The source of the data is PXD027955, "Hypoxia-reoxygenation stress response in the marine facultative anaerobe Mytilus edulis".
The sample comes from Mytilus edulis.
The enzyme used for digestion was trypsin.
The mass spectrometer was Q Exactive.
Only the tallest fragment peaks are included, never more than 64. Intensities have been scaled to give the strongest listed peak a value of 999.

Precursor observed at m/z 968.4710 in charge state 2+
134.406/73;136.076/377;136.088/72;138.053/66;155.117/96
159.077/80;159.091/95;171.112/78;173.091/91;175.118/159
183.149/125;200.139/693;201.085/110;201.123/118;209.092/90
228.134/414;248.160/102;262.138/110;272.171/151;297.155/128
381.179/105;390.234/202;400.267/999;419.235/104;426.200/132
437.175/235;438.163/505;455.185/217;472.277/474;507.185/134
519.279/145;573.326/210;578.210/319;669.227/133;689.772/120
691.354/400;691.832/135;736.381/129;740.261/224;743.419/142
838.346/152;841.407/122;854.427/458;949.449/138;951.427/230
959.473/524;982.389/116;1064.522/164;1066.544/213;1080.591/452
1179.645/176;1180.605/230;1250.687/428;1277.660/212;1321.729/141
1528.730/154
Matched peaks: {"immonium Y": 136.076, "int(AV)": 171.112, "int(TA)": 173.091, "int(AE)": 201.085, "b2-NH3": 209.092, "y2": 248.160, "y4": 390.234, "b4-H2O": 437.175, "b4-NH3": 438.163, "b4": 455.185, "y5": 519.279, "b6-NH3": 669.227, "y7": 691.354, "b7-NH3": 740.261, "b8-H2O": 838.346, "y8": 854.427, "b9-H2O": 951.427, "prec-H2O^2": 959.473, "b10-H2O": 1064.522, "y10": 1080.591, "y11": 1179.645, "y12": 1250.687, "y13": 1321.729, "b14-H2O": 1528.730}
Ranked matches:
#1 QPNDC(+57.02)AAVILYTAEAATK - 90%
PTMs: carbamidomethylation on C5; Formula: C83H134N22O29S; Calculated mass: 1934.9408 Da; Share of listed intensity explained: 47%; Backbone bonds with an ion: 10 of 17; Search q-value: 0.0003; Order not shown by the fragments: Q1-D4, T12-A13, T17-K18